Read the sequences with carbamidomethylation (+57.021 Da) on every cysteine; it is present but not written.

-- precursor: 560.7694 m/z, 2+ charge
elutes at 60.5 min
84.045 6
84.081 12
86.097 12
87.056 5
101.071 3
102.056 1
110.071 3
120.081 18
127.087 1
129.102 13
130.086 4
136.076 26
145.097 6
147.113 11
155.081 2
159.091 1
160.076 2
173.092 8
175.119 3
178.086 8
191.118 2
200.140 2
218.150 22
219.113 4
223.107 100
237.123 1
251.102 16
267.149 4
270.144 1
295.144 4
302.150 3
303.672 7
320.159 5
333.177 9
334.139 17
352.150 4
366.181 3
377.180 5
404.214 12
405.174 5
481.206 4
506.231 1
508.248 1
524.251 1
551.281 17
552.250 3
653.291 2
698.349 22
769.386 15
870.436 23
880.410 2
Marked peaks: 84.081 = Imm-K-NH3 | 120.081 = Imm-F | 129.102 = y1-H2O | 130.086 = y1-NH3 | 136.076 = Imm-Y | 145.097 = int(TA-CO) | 147.113 = y1 | 155.081 = int(TA-H2O) | 173.092 = int(TA) | 191.118 = int(AF-CO) | 200.140 = y2-H2O | 218.150 = y2 | 219.113 = int(AF) | 223.107 = a2 | 251.102 = b2 | 267.149 = int(FF-CO) | 295.144 = int(FF) | 302.150 = int(TAF-H2O) | 320.159 = int(TAF) | 333.177 = y3 | 334.139 = b3-H2O | 352.150 = b3 | 366.181 = int(AFF) | 404.214 = y4 | 405.174 = b4-H2O | 481.206 = int(FFAD) | 508.248 = y9-H2O²⁺ | 551.281 = y5 | 552.250 = parent-NH3²⁺ | 698.349 = y6 | 769.386 = y7 | 870.436 = y8
Candidate: SYTAFFADAK (near certain)
Modified residues: none; Molecular formula: C53H73N11O16; Theoretical neutral mass: 1119.5237 Da; Precursor mass error: +0.5 ppm; Intensity explained: 86%; Backbone bonds with an ion: 8 of 9; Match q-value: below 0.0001; Protein: Mid-cell-anchored protein Z (mapZ, A0AAX1JZV0); Taxon: Streptococcus mutans; Residues the ladder does not order: S1-Y2

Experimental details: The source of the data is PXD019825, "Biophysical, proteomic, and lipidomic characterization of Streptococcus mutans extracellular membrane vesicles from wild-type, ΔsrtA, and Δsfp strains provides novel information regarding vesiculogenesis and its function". The material is from Streptococcus mutans serotype C. Sample details: material: cytoplasmic membrane; medium: Terleckyj defined medium; genotype: wild type. The proteins were cleaved with trypsin. Mass spectrometer: Q Exactive HF.